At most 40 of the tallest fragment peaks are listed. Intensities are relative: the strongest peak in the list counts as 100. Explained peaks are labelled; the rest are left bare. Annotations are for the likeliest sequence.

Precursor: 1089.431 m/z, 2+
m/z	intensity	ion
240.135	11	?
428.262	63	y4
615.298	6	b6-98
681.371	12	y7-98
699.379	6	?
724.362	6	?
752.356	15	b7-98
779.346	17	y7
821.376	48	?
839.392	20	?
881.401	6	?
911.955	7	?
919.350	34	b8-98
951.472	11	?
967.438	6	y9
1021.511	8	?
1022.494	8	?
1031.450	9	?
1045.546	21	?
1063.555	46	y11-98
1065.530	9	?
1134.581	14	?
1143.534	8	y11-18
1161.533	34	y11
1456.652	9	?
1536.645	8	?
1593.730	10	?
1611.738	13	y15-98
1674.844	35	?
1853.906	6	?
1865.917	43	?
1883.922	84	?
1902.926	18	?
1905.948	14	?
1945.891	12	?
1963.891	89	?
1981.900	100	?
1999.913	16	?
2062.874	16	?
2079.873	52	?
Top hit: AMVS(ph)PFHS(ph)PPSTPSS(ph)PGVR
How sure: 0.70
Not ruled out: AMVS(ph)PFHS(ph)PPST(ph)PSSPGVR (0.10)
Localization is not certain.
Precursor neutral mass: 2176.847 Da

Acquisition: Species of origin: Homo sapiens. Protein cleavage by trypsin. The mass spectrometer used for acquisition was Q Exactive HF-X. The peak lists were processed by MaxQuant, which moves fragments of known charge to their 1+ m/z.